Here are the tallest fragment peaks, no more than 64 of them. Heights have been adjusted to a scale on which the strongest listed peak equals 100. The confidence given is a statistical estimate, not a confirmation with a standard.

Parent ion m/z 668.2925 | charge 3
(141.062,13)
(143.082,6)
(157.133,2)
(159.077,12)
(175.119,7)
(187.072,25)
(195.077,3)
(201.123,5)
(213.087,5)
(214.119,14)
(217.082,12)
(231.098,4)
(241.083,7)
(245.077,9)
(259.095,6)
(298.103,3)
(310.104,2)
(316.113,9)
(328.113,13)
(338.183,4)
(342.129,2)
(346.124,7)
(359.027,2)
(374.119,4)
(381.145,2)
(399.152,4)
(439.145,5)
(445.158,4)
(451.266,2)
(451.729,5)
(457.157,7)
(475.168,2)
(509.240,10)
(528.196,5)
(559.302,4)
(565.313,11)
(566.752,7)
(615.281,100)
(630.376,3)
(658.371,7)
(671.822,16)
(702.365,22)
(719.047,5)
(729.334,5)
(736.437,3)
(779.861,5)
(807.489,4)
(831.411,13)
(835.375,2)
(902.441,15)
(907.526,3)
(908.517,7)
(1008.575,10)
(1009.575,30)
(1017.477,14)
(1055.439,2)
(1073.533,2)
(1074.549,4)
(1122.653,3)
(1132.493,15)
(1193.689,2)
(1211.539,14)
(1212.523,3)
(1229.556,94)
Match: ADEETDIPDDAEHNLYR - confident
Error: +0.2 ppm
Bond coverage: 15 of 16
Protein's organism: Sordaria macrospora
Order not fixed by the main ion series: A1-D2
Ion assignments:
| m/z | ion |
|---|---|
| 175.119 | y1 |
| 338.183 | y2 |
| 451.266 | y3 |
| 565.313 | y4 |
| 702.365 | y5 |
| 831.411 | y6 |
| 902.441 | y7 |
| 451.729 | y7++ |
| 1017.477 | y8 |
| 509.240 | y8++ |
| 1132.493 | y9 |
| 566.752 | y9++ |
| 1229.556 | y10 |
| 615.281 | y10++ |
| 671.822 | y11++ |
| 729.334 | y12++ |
| 779.861 | y13++ |
| 187.072 | b2 |
| 316.113 | b3 |
| 445.158 | b4 |
| 1211.539 | y10-H2O |
| 1212.523 | y10-NH3 |
| 835.375 | y14-H2O++ |
| 298.103 | b3-H2O |
| 528.196 | b5-H2O |
| 159.077 | a2 |
| 213.087 | internal PD |
| 217.082 | internal TD |
| 231.098 | internal ET |
| 241.083 | internal EE-H2O |
| 245.077 | internal DE |
| 259.095 | internal EE |
| 328.113 | internal PDD |
| 346.124 | internal ETD |
| 374.119 | internal DEE |
| 399.152 | internal PDDA |
| 475.168 | internal DEET |

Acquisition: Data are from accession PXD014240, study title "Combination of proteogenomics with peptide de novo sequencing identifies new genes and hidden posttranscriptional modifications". Sample origin: Sordaria macrospora. The sample: strain: R19027 (wild type); genotype: wild type; genome: PRJNA391581; material: mycelium; time: 7 days; medium: BMM liquid medium; method: trypsin digestion, pH 8. Proteolytic enzyme: trypsin.